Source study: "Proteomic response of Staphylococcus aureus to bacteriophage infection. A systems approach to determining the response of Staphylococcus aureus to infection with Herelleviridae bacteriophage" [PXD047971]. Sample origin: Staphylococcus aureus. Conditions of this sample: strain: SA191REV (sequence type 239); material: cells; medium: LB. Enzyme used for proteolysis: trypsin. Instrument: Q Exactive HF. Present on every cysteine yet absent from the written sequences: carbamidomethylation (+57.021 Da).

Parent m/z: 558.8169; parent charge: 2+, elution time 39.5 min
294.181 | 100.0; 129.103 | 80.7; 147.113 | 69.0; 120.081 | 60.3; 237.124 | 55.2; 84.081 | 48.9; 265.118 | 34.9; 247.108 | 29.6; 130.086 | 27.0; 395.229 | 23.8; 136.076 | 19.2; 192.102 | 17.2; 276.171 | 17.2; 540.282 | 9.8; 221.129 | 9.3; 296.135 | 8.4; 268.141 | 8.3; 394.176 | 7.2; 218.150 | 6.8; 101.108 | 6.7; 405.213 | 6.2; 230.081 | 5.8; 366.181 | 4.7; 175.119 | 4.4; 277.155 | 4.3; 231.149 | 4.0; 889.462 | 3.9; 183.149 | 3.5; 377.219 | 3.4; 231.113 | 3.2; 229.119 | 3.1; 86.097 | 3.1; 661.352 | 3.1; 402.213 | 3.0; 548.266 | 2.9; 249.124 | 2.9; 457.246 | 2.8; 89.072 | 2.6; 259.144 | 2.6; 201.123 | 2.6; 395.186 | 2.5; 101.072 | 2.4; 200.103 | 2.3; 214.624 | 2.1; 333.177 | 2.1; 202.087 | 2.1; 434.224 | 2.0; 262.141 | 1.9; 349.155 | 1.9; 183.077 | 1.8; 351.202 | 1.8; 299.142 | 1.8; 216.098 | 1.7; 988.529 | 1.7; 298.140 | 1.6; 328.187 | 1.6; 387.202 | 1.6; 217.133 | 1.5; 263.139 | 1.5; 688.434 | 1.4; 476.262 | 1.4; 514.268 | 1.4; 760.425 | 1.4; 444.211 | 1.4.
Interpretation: KVEVINTDAK
Est. probability: 99%
Modified residues: none
Elemental formula: C48H85N13O17
Theoretical neutral mass: 1115.6186 Da
Precursor mass error: +0.5 ppm
Matched intensity: 35%
Residues the ladder does not order: none
Peaks accounted for: y1-H2O (129.103) | y1 (147.113) | imm K-NH3 (84.081) | y1-NH3 (130.086) | y2 (218.150) | a1 (101.108) | y8 (889.462) | imm L/I (86.097) | y6 (661.352) | y5 (548.266) | y2-NH3 (201.123) | y3 (333.177) | y4 (434.224) | y9 (988.529) | y7 (760.425)